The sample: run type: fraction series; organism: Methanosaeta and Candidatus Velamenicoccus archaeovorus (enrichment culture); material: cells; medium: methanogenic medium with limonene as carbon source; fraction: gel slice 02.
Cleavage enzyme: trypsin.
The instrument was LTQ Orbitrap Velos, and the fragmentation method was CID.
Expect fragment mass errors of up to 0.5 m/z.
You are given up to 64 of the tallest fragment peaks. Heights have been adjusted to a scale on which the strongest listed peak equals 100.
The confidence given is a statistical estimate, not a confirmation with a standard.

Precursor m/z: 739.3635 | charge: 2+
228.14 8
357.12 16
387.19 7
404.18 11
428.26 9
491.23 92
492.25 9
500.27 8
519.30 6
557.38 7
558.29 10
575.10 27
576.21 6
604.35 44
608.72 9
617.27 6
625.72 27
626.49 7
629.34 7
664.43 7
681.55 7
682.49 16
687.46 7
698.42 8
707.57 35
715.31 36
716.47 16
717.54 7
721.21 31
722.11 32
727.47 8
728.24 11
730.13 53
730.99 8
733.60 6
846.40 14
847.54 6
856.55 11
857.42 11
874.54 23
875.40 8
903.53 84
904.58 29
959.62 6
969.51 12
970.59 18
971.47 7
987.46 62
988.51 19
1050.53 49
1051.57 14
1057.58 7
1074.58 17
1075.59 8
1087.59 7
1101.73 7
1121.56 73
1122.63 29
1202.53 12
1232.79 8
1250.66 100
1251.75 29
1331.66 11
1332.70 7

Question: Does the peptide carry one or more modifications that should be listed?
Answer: Yes - oxidation on M5.

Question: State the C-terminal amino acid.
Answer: Residue: lysine (K).

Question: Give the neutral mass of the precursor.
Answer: That works out to 1476.712 Da: (m/z − 1.00728) × 2.

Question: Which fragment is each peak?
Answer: y3 404.18, y4 491.23, y5 604.35, y6 733.60, y7 846.40, y8 903.53, y9 1050.53, y10 1121.56, y11 1250.66, y11^2 625.72, y12^2 682.49, b2 228.14, b3 357.12, b4 428.26, b5 575.10, b8 874.54, b9 987.46, b10 1074.58, b11 1202.53, b12 1331.66, y3-NH3 387.19, y11-H2O 1232.79, b5-H2O 557.38, b5-NH3 558.29, b7-H2O 727.47, b7-NH3 728.24, b8-NH3 857.42, b9-H2O 969.51, b9-NH3 970.59, b10-NH3 1057.58, a9 959.62, precursor-H2O^2 730.13, y4 13C 492.25, b5 13C 576.21, y7 13C 847.54, b8 13C 875.40, y8 13C 904.58, b9-NH3 13C 971.47, b9 13C 988.51, y9 13C 1051.57, b10 13C 1075.59, y10 13C 1122.63, y11 13C 1251.75, b12 13C 1332.70

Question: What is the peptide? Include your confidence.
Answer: {"NIEAM(ox)GLEISQEK": "99%"}

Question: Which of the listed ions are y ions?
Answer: y3, y4, y5, y6, y7, y8, y9, y10, y11 and y12.

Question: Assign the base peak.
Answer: The signal at m/z 1250.66 corresponds to y11, namely the last 11 residues (EAMGLEISQEK), charge 1+.